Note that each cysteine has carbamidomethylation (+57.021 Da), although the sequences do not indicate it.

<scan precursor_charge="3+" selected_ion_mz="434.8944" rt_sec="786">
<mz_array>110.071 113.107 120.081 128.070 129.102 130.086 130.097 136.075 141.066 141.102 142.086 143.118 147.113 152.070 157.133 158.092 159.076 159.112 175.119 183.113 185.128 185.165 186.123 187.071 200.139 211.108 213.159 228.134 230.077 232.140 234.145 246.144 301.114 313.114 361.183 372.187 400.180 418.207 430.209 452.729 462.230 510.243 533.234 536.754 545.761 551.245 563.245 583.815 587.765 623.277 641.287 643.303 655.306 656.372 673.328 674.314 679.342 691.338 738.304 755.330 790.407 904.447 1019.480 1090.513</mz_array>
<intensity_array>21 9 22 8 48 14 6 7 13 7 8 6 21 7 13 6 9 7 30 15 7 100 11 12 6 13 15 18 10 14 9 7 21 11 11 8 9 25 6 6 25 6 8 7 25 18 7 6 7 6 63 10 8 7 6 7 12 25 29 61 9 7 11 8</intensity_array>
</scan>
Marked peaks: 147.113 y1; 563.245 y4; 691.338 y5; 790.407 y6; 904.447 y7; 452.729 y7++; 1019.480 y8; 510.243 y8++; 1090.513 y9; 545.761 y9++; 213.159 b2; 129.102 y1-H2O; 130.086 y1-NH3; 430.209 y3-H2O; 673.328 y5-H2O; 674.314 y5-NH3; 536.754 y9-H2O++; 185.165 a2; 301.114 int ADN; 400.180 int ADNV
Candidate sequences:
* VIADNVKDWS(fo)K	low
Measured neutral mass: 1301.661 Da

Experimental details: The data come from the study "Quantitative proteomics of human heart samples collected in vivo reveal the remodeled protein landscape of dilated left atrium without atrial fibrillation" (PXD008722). Taxonomy: Homo sapiens. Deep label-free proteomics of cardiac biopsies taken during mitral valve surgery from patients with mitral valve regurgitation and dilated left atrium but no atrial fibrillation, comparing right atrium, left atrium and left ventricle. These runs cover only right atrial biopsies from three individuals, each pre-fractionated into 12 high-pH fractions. The sample: material: right atrium biopsy; clinical group: mitral valve regurgitation; fraction: 2. The digest was prepared with trypsin. Fragmentation was carried out by HCD, with Q Exactive as the instrument.